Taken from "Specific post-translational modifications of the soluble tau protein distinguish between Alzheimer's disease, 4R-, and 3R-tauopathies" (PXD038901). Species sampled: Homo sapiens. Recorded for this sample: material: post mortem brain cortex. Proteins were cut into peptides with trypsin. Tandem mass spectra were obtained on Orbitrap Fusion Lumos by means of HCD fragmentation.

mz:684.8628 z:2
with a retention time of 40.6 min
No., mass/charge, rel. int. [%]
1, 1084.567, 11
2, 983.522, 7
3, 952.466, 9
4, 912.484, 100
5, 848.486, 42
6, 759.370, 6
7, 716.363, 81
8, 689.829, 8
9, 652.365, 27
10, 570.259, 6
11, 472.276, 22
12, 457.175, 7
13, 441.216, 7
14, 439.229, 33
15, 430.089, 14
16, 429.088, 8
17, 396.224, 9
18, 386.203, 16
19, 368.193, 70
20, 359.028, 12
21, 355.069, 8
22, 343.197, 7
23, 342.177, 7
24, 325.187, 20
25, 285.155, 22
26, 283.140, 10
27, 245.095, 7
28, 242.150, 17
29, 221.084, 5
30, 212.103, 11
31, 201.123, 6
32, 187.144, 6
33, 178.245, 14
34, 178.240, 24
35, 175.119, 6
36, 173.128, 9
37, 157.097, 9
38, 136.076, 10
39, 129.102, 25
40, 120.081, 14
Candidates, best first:
#1 (+43.01)-LQTAPVPM(+15.99)PDLK | 60%
#2 (+43.01)-LQTAPVP(+15.99)MPDLK | 30%
Protein match: Microtubule-associated protein tau (MAPT, P10636); Residues: 560-571; Species: Homo sapiens
Peaks accounted for (best match): y8 912.48; y6 716.36; b3-H2O 368.19; y8-CH4SO 848.49; b4-H2O 439.23; y6-CH4SO 652.37; a1 129.10; y4 472.28; b2 285.16; b3 386.20; y10 1084.57; b1 157.10; internal-PM(+15.99)PD 457.18; y9 983.52; internal-PM(+15.99) 245.10; internal-PVPM(+15.99) 441.22; internal-PM(+15.99)PDL 570.26